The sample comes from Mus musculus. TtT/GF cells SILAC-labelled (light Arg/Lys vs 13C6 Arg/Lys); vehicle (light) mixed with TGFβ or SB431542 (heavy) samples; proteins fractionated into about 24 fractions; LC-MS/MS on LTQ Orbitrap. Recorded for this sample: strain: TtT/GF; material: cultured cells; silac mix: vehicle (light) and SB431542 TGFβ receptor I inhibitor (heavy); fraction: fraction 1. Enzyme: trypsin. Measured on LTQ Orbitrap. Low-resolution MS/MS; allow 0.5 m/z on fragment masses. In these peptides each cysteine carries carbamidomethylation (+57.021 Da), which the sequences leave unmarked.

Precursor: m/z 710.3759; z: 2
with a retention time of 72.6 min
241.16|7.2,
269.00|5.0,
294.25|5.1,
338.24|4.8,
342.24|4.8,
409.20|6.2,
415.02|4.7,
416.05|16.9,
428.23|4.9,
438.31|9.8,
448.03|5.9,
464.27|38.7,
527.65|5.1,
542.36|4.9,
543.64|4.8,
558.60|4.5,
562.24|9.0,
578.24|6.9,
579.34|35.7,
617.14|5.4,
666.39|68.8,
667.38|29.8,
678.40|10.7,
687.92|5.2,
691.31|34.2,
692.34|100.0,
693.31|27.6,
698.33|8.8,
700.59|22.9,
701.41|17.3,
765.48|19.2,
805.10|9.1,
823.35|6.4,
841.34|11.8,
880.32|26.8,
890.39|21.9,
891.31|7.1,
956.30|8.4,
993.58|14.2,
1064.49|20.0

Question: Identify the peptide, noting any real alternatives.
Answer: ELLALDSVDPEGR[Label:13C(6)]
ID confidence: near certain

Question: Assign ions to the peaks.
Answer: {"464.27": "y4", "579.34": "y5", "678.40": "y6", "765.48": "y7", "880.32": "y8", "993.58": "y9", "1064.49": "y10", "841.34": "b8", "956.30": "b9", "562.24": "y5-NH3", "338.24": "b3-H2O", "409.20": "b4-H2O", "823.35": "b8-H2O"}

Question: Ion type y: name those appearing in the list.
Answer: y4, y5, y6, y7, y8, y9 and y10.